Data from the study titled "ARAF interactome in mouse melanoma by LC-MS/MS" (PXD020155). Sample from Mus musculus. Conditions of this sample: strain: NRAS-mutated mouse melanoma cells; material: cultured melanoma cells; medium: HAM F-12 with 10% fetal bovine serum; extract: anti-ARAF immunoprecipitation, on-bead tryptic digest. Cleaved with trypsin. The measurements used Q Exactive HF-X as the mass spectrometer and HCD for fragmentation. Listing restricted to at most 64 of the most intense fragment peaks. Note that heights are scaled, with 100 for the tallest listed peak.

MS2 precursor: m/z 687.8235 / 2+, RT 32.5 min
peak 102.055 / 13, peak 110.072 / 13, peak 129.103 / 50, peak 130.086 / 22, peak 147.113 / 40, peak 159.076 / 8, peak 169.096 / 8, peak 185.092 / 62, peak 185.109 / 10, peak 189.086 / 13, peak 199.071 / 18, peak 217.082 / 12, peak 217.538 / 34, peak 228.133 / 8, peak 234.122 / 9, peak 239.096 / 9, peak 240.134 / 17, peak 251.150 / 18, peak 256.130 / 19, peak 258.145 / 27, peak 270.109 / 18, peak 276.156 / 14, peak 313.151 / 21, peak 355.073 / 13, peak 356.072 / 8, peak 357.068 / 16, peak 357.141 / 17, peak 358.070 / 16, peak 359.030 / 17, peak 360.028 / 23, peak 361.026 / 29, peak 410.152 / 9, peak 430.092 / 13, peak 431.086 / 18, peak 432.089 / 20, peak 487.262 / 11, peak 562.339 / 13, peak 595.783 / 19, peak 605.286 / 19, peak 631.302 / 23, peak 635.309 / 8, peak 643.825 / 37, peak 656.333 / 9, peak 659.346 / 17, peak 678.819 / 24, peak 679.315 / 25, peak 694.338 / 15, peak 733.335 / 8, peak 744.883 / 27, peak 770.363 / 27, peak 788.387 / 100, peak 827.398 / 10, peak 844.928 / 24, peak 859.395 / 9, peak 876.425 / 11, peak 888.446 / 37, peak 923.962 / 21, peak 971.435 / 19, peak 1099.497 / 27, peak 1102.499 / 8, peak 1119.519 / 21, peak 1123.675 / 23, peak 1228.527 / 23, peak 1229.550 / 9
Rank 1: (ac)-AAAGWRDGSGQEK, 99%
Modified residues: acetylation on the N-terminus | Elemental formula: C57H87N19O21 | Monoisotopic mass: 1373.6324 Da | Error: +0.0 ppm | Matched intensity: 41% | Backbone bonds with an ion: 9 of 12 | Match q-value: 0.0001 | Organism: Mus musculus | Precursor neutral mass: 1373.632 Da | Order taken from the database: R6-D7, G8-G10
Annotation:
- 185.092: b2
- 129.103: y1-H2O
- 147.113: y1
- 258.145: y2-H2O
- 770.363: b7
- 1099.497: b11
- 679.315: precursor-NH3 2+
- 678.819: precursor-H2O 2+
- 1228.527: b12
- 631.302: y12 2+
- 130.086: y1-NH3
- 313.151: b4
- 1119.519: y10
- 595.783: y11 2+
- 256.130: b3
- 971.435: b10
- 605.286: y6
- 276.156: y2
- 102.055: Imm-E
- 876.425: y8
- 859.395: y8-NH3
- 1102.499: y10-NH3
- 228.133: a3